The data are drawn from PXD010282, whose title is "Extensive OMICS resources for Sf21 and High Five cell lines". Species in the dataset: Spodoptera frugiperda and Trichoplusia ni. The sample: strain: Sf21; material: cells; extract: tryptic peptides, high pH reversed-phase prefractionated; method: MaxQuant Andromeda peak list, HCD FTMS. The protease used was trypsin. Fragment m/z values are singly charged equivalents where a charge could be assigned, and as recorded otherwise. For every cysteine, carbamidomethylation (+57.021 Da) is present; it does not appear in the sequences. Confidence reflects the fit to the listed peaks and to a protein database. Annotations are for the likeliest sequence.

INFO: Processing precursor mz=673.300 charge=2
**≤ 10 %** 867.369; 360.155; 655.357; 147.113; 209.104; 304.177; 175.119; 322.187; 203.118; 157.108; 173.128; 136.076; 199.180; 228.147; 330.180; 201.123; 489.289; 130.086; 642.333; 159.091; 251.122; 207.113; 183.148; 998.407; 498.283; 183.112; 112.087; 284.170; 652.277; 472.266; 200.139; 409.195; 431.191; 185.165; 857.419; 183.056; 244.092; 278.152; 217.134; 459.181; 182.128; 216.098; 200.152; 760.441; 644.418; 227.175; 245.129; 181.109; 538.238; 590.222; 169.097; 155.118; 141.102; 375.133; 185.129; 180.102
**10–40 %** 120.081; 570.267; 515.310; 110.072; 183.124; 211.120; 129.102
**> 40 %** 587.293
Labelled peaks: {"imm F": 120.081, "y1-H2O": 129.102, "y1-NH3": 130.086, "y1": 147.113, "a2": 173.128, "b2-H2O": 183.112, "b2": 201.123, "y2": 278.152, "b3-H2O": 330.180, "internal NEM": 375.133, "y3": 409.195, "internal SQNE": 459.181, "y4": 538.238, "y5": 652.277, "y7": 867.369, "y8": 998.407}
Best hit: LSFMSQNEMMK
Probability correct: 99%
Modifications: none
Calculated monoisotopic mass: 1344.5876 Da
Bond coverage: 8 of 10
Neutral mass: 1344.585 Da
Order not shown by the fragments: L1-S2, S5-Q6